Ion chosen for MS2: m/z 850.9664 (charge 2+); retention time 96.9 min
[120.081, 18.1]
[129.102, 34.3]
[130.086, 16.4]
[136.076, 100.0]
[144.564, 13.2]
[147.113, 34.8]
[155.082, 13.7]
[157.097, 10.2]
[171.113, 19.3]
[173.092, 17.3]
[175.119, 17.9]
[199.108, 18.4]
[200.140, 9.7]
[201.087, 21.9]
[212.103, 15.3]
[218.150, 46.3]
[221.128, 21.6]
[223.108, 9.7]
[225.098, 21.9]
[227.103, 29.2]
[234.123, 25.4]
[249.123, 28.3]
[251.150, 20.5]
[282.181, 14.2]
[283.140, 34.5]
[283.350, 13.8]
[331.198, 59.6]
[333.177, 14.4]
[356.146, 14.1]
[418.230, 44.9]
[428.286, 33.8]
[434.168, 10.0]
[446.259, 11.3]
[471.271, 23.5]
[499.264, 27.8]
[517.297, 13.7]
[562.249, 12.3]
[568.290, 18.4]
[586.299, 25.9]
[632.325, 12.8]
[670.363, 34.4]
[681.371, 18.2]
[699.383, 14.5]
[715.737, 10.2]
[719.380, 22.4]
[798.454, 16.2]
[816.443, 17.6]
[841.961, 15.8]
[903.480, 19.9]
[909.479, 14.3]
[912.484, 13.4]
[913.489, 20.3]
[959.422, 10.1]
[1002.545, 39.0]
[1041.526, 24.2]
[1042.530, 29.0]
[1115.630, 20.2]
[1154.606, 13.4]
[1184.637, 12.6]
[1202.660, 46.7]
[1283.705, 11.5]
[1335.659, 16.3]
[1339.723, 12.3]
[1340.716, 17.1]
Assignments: 147.11 = y(1) +K, 331.20 = y(3) +PS, 418.23 = y(4) +S, 517.30 = y(5) +V, 816.44 = y(8) +GLE, 903.48 = y(9) +S, 1002.55 = y(10) +V, 1115.63 = y(11) +I, 1202.66 = y(12) +S, 1339.72 = y(13) +H, 670.36 = y(13) 2+, 249.12 = b(2) +TF, 499.26 = b(4) +LH, 586.30 = b(5) +S, 699.38 = b(6) +I, 798.45 = b(7) +V, 1184.64 = b(11), 1283.71 = b(12) +V, 129.10 = y(1)-H2O, 130.09 = y(1)-NH3, 568.29 = b(5)-H2O, 681.37 = b(6)-H2O, 221.13 = a(2), 471.27 = a(4), 841.96 = prec-H2O 2+, 171.11 = internal GL, 225.10 = internal HS, 251.15 = internal LH, 120.08 = imm. F, 1340.72 = y(13) iso1
Putative IDs:
#1 TFLHSIVSGLEVSPSK (confident, 99%)
PTMs: none; Calculated mass: 1699.9145 Da; Matched intensity: 51%; Bond coverage: 11 of 15; Protein's organism: Dicentrarchus labrax; Measured neutral mass: 1699.918 Da; Order not fixed by the main ion series: T1-F2, G9-E11, P14-S15

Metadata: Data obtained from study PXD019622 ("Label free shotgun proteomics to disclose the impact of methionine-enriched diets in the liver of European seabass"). Species: Dicentrarchus labrax. The sample: material: liver; time: 85 days of feeding. The peptides result from digestion with trypsin. These spectra were measured on Q Exactive.